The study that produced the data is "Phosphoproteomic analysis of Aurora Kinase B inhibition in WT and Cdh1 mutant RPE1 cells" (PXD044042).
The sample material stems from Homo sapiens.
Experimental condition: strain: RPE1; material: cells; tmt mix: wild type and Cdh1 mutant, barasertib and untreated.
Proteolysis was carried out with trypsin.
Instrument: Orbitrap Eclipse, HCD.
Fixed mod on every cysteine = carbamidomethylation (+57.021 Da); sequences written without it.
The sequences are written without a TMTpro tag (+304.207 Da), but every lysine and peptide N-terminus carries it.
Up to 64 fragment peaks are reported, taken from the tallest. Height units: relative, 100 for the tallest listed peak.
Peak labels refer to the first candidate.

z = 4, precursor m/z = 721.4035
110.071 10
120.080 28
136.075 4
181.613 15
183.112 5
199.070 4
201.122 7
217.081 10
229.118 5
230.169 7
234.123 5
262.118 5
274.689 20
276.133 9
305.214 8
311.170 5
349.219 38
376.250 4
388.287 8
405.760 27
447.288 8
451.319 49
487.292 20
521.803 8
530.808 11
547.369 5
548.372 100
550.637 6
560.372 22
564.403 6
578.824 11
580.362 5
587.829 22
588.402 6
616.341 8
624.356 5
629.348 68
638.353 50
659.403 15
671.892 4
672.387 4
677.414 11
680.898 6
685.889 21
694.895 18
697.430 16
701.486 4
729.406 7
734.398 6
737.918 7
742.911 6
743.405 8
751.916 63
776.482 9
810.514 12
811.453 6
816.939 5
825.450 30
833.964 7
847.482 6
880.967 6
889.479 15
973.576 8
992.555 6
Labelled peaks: 110.071 = Imm-H; 120.080 = Imm-F; 136.075 = Imm-Y; 183.112 = internal IS-H2O; 199.070 = internal SE-H2O; 201.122 = internal IS; 217.081 = internal SE; 229.118 = internal EV; 234.123 = internal NF-CO; 262.118 = internal NF; 274.689 = y2^2; 276.133 = internal FQ; 305.214 = cleaved tag; 349.219 = b4^2; 376.250 = b1; 405.760 = b5^2; 447.288 = b2; 451.319 = y1; 487.292 = b6^2; 521.803 = b7-H2O^2; 530.808 = b7^2; 548.372 = y2; 560.372 = b3; 578.824 = b8-H2O^2; 587.829 = b8^2; 629.348 = b9-H2O^2; 638.353 = b9^2; 659.403 = y3-H2O; 677.414 = y3; 685.889 = b10-H2O^2; 694.895 = b10^2; 697.430 = b4; 742.911 = b11-H2O^2; 743.405 = b11-NH3^2; 751.916 = b11^2; 776.482 = y4; 810.514 = b5; 816.939 = b12-NH3^2; 825.450 = b12^2; 880.967 = b13-NH3^2; 889.479 = b13^2; 973.576 = b6; 992.555 = y6
Proposed peptide: AALHLYSNTLNFQISEVEPK (prob. 0.99)
Modified residues: only the fixed ones; Elemental formula: C119[13C]14H210N28[15N]4O38; Precursor error: +0.5 ppm; Explained intensity: 86%; Cleavages seen: 18 of 19; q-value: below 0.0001; Observed mass: 2881.585 Da; Order not fixed by the main ion series: S15-E16